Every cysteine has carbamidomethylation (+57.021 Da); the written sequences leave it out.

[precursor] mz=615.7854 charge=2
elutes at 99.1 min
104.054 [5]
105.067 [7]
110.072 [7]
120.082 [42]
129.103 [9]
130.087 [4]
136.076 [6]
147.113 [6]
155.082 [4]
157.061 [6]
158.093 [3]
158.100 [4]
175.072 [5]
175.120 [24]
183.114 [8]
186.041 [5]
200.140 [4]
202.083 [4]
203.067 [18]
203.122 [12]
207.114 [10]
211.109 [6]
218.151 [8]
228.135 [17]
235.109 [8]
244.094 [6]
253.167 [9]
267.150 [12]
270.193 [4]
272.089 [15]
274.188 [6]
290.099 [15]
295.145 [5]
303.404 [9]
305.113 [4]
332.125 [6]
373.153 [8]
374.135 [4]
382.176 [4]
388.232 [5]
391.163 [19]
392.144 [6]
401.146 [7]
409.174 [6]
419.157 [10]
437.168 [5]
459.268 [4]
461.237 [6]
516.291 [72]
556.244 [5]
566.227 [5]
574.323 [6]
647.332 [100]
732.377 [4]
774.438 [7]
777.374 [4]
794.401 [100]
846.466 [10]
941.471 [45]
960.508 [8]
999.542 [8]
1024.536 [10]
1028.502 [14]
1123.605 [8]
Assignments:
- 104.054: imm(M)
- 120.082: imm(F)
- 158.093: y1-NH3
- 175.072: a2
- 175.120: y1
- 186.041: b2-NH3
- 203.067: b2
- 207.114: SF-CO internal
- 235.109: SF internal
- 267.150: FF-CO internal
- 272.089: b3-H2O
- 274.188: y2
- 290.099: b3
- 295.145: FF internal
- 382.176: SFF internal
- 388.232: y3
- 409.174: a4
- 419.157: b4-H2O
- 437.168: b4
- 459.268: y4
- 516.291: y5
- 566.227: b5-H2O
- 647.332: y6
- 777.374: y7-NH3
- 794.401: y7
- 941.471: y8
- 1028.502: y9
Assignment: SN(deam)SFFMGANVR [90%]
Monoisotopic mass: 1229.5499 Da | Precursor mass error: +5.1 ppm | Backbone bonds with an ion: 9 of 10 | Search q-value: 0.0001 | Observed mass: 1229.556 Da | Residues whose order the peaks leave open: S1-N2

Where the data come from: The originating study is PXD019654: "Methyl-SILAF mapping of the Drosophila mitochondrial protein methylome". The sample material stems from Drosophila melanogaster. Proteins were cut into peptides with trypsin. Fragmented using HCD.